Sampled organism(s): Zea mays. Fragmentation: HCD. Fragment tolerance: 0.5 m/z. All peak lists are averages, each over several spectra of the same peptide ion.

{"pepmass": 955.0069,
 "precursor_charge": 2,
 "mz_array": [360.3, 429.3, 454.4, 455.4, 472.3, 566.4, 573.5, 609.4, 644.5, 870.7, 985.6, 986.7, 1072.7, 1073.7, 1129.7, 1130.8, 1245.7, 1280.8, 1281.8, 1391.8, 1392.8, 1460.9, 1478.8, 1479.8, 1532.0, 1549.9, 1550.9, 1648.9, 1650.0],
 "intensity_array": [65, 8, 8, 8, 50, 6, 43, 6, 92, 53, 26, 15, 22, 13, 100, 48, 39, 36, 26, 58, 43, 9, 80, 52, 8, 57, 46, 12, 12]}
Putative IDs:
1. LFVASFDGSDLIATLPSR 99%
Elemental formula: C87H137N21O27; Calculated mass: 1907.9993 Da; Bond coverage: 11 of 17
Ion assignments: b3 360.3; y4-H2O 454.4; y4-NH3 455.4; y4 472.3; y5 573.5; y6 644.5; y8 870.7; y9 985.6; y9 iso1 986.7; y10 1072.7; y10 iso1 1073.7; y11 1129.7; y11 iso1 1130.8; y13 1391.8; y13 iso1 1392.8; y14-H2O 1460.9; y14 1478.8; y14 iso1 1479.8; y15-H2O 1532.0; y15 1549.9; y16 1648.9; y16 iso1 1650.0